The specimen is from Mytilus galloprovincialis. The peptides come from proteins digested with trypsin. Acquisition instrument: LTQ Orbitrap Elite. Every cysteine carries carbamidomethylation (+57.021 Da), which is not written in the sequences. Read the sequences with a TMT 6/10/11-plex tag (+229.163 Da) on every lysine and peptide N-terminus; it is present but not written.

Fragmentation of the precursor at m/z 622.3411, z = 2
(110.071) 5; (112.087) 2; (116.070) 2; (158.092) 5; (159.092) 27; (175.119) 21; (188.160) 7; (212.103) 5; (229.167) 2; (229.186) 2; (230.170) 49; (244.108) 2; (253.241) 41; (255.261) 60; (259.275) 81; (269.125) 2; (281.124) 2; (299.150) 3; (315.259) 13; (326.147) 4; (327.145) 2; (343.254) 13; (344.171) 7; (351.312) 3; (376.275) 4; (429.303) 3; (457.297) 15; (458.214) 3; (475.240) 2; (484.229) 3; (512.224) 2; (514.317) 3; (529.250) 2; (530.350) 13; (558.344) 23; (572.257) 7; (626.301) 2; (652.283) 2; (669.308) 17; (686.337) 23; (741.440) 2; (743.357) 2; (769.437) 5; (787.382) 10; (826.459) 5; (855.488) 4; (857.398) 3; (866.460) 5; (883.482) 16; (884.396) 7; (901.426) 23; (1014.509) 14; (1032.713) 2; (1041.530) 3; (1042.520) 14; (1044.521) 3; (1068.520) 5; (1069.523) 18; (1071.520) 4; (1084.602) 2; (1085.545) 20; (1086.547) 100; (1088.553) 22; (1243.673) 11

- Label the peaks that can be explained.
  230.170 (cleaved tag) | 159.092 (W immonium) | 558.344 (b3) | 686.337 (y6) | 901.426 (y8) | 175.119 (y1) | 669.308 (y6-NH3) | 883.482 (b7) | 457.297 (b2) | 315.259 (a1) | 343.254 (b1) | 530.350 (a3) | 1243.673 (precursor) | 787.382 (y7) | 344.171 (y2-NH3) | 572.257 (y5-NH3) | 884.396 (y8-NH3) | 866.460 (b7-NH3) | 158.092 (y1-NH3) | 769.437 (b5) | 826.459 (b6) | 326.147 (internal PNGG) | 855.488 (a7) | 429.303 (a2) | 458.214 (y4-NH3) | 269.125 (internal PNG) | 475.240 (y4) | 741.440 (a5) | 512.224 (internal PNGGW) | 112.087 (R-NH3 immonium)

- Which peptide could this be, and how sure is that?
  LNTPNGGWR
P(correct): 99%

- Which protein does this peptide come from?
  Large ribosomal subunit protein uL30 (MGAL_10B033177, A0A8B6E6I0), residues 221 to 229.

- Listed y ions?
  y1, y4, y6, y7 and y8.